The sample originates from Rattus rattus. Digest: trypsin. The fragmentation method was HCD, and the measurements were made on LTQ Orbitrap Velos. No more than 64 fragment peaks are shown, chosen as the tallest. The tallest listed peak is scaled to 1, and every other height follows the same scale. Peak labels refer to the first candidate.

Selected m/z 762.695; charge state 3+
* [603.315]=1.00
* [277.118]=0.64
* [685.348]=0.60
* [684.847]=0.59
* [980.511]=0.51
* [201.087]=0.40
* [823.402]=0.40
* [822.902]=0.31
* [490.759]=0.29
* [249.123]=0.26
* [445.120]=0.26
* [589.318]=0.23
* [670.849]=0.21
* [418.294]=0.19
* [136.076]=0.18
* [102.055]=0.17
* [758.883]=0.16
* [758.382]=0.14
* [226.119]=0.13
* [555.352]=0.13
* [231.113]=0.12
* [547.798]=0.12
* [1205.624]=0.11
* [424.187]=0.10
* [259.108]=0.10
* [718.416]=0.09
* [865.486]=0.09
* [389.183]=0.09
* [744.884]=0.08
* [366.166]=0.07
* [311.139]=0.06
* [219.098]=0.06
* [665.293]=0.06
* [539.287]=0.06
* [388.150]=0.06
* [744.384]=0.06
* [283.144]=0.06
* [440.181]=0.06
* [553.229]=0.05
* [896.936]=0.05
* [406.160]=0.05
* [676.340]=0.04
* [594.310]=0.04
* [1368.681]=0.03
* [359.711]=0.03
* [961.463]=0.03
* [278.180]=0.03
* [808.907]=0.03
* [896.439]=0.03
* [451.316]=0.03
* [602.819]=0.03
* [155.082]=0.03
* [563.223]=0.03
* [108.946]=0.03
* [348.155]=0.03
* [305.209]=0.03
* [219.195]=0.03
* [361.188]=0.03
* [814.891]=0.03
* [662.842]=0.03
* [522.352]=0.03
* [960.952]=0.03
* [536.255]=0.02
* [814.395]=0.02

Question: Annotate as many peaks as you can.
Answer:
219.098	y(2) +EA
366.166	y(3) +F
418.294	b(1) +(+304.21)-I
555.352	b(2) +H
278.180	b(2) 2+
718.416	b(3) +Y
359.711	b(3) 2+
865.486	b(4) +F
980.511	b(5) +D
490.759	b(5) 2+
539.287	b(6) 2+ +P
1205.624	b(7) +Q
603.315	b(7) 2+
1368.681	b(8) +Y
684.847	b(8) 2+
758.382	b(9) 2+ +F
822.902	b(10) 2+ +E
896.439	b(11) 2+ +F
960.952	b(12) 2+ +E
201.087	y(2)-H2O
348.155	y(3)-H2O
594.310	b(7)-H2O 2+
676.340	b(8)-NH3 2+
814.395	b(10)-NH3 2+
226.119	PQ internal
249.123	FE-CO internal
259.108	FE-H2O internal
277.118	FE internal
283.144	YF-CO internal
311.139	YF internal
388.150	EFE-H2O internal
389.183	PQY internal
406.160	EFE internal
424.187	FEF internal
440.181	YFE internal
536.255	PQYF internal
553.229	FEFE internal
563.223	HYFD internal
665.293	PQYFE internal
102.055	Imm-E
136.076	Imm-Y
305.209	whole tag
685.348	b(8) 2+ isotope
758.883	b(9) 2+ isotope
814.891	b(10)-NH3 2+ isotope
823.402	b(10) 2+ isotope
896.936	b(11) 2+ isotope
961.463	b(12) 2+ isotope

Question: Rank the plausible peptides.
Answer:
* (+304.21)-IHYFDPQYFEFEFEA [99%]

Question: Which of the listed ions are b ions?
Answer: b1, b2, b3, b4, b5, b6, b7, b8, b9, b10, b11 and b12.

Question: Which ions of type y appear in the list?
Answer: y2 and y3.

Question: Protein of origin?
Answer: Eukaryotic translation initiation factor 3 subunit I (Eif3i, B0BNA7, Rattus norvegicus), residues 311 to 325.